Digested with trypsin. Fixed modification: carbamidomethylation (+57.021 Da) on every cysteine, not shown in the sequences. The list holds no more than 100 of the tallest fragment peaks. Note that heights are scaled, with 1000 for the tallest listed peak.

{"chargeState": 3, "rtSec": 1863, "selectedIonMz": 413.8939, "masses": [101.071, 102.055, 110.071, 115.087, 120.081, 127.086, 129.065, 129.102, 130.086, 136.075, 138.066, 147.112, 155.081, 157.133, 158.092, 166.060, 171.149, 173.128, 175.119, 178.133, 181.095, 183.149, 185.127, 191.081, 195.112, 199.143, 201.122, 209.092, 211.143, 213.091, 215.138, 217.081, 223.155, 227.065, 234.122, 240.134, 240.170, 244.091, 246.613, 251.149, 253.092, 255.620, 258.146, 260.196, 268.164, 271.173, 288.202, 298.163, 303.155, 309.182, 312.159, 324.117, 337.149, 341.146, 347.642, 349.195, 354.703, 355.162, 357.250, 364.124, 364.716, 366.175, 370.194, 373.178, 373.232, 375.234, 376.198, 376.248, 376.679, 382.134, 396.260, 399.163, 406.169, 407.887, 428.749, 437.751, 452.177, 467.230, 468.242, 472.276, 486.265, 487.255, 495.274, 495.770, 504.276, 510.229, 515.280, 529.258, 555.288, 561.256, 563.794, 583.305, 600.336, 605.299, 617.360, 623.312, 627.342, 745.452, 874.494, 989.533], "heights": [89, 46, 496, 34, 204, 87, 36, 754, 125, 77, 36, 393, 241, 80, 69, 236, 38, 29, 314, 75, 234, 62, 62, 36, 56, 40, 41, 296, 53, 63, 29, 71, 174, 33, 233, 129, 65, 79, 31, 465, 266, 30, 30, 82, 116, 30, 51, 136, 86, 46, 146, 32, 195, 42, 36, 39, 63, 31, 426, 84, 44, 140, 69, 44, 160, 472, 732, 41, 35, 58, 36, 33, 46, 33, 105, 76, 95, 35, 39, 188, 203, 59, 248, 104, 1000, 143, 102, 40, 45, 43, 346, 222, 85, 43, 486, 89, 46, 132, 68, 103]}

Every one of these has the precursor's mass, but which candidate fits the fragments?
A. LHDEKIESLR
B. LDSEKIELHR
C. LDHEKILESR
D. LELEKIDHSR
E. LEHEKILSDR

Choose A, LHDEKIESLR. Number of matched b and y ions: 16 for A, 2 for B, 12 for C, 3 for D and 2 for E.

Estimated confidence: 99%
Peak assignments: 102.055 is E immonium, 110.071 is H immonium, 158.092 is y1-17, 173.128 is internal-SL-28, 175.119 is y1, 201.122 is internal-SL, 217.081 is internal-ES, 223.155 is a2, 240.134 is internal-EK-18, 251.149 is b2, 253.092 is internal-HD, 258.146 is internal-EK, 271.173 is y2-17, 288.202 is y2, 303.155 is b5-18^2, 309.182 is y5^2, 312.159 is b5^2, 364.124 is internal-HDE-18, 364.716 is y6-17^2, 366.175 is b3, 373.232 is y6^2, 375.234 is y3, 376.198 is y9^3, 382.134 is internal-HDE, 407.887 is prec-18^3, 428.749 is y7-18^2, 437.751 is y7^2, 486.265 is y4-18, 487.255 is y4-17, 504.276 is y4, 510.229 is internal-HDEK, 555.288 is y9-17^2, 563.794 is y9^2, 600.336 is y5-17, 605.299 is b5-18, 617.360 is y5, 623.312 is b5, 745.452 is y6, 874.494 is y7, 989.533 is y8